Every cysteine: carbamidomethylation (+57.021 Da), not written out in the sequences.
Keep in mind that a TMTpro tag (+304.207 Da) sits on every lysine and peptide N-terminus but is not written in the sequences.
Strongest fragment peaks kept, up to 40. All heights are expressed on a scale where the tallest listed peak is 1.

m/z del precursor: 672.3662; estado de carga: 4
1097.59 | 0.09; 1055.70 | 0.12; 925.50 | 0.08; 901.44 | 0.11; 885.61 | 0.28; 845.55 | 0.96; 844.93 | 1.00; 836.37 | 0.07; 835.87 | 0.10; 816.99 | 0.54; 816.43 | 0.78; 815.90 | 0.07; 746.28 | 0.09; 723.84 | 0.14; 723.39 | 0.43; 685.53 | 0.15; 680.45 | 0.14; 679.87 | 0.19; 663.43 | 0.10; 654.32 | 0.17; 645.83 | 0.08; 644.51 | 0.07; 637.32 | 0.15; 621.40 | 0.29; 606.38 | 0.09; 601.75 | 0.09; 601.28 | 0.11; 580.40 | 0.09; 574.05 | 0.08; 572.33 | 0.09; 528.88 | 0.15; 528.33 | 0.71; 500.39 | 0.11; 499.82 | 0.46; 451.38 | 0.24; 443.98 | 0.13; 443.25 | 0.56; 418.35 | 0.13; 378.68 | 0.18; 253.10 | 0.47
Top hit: LPGIAELGWSPAATHDWEK [99%]
PTMs: only the fixed ones; Chemical formula: C112[13C]14H190N26[15N]4O34; Theoretical neutral mass: 2685.4412 Da; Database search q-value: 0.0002; From protein: beta-N-acetylhexosaminidase (KY5_2925c, A0A291Q8Z3)
Labelled peaks: y12 2+ 844.93, y11 2+ 816.43, b8 2+ 528.33, y10 2+ 723.39, b9 2+ 621.40, b6 885.61, y1 451.38, y9 2+ 679.87, b4 685.53, b1 418.35, b8 1055.70, y13 2+ 901.44, y2 580.40, y13 3+ 601.75, b3 572.33, y14 3+ 644.51

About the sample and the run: The sample was taken from Streptomyces formicae. Sample details: material: whole-cell biomass; medium: SFM agar; time: 5 days growth. Peptides were produced with trypsin as the protease. The peptide ions were fragmented by CID; the mass spectrometer was Orbitrap Eclipse. MS2 resolution: low (0.5 m/z tolerance).